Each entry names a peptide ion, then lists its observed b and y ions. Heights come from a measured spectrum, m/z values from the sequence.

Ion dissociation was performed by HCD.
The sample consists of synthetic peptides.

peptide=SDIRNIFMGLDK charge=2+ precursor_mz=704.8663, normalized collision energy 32
147.113 240 y1
262.140 262 y2
375.224 38 y3
432.245 115 y4
472.251 12 b4
517.758 21 b9++
563.286 80 y5
586.294 24 b5
603.837 999 y10++
699.378 53 b6
710.354 42 y6
846.447 90 b7
937.481 26 y8
977.487 78 b8
1034.509 132 b9
1147.593 94 b10
1262.620 127 b11

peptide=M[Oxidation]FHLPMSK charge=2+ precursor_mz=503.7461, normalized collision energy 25
147.113 297 y1
234.145 363 y2
295.111 203 b2
321.657 37 b5++
356.694 653 y6++
365.185 65 y3
430.228 65 y7++
432.170 379 b3
462.238 999 y4
545.254 525 b4
575.322 397 y5
642.307 31 b5
712.381 608 y6
773.347 319 b6
859.449 96 y7
860.379 160 b7

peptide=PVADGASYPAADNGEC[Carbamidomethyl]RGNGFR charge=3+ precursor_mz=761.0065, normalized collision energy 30
175.119 22 y1
197.128 185 b2
268.166 155 b3
383.193 91 b4
511.251 35 b6
583.760 237 y10++
760.837 408 y14++
761.346 999 b8
842.368 79 y15++
885.884 274 y16++
921.403 87 y17++
949.914 281 y18++
1007.427 478 y19++
1042.946 565 y20++
1092.480 131 y21++

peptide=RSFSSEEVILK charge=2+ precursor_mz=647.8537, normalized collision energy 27
147.113 326 y1
260.197 485 y2
373.281 124 y3
412.183 73 b7++
461.717 227 b8++
472.349 88 y4
518.259 123 b9++
574.801 33 b10++
601.392 26 y5
694.315 86 b6
823.358 425 b7
922.427 801 b8
1035.510 999 b9
1138.599 45 y10
1148.595 456 b10

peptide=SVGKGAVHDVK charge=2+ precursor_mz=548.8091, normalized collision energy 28
147.113 623 y1
187.108 573 b2
246.181 814 y2
426.222 686 b9++
455.759 745 y9++
498.267 136 y4
599.351 199 b7
725.394 999 y7
736.410 194 b8
851.437 639 b9
910.510 949 y9
950.505 375 b10

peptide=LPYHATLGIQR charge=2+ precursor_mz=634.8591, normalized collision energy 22
175.119 86 y1
211.144 143 b2
303.178 41 y2
374.207 86 b3
448.259 386 y8++
473.283 170 y4
511.266 193 b4
529.791 581 y9++
578.317 999 y10++
582.303 162 b5
586.367 71 y5
683.351 46 b6
687.415 272 y6
758.452 419 y7
796.435 54 b7
895.511 219 y8
966.541 27 b9
1058.574 199 y9
1094.599 43 b10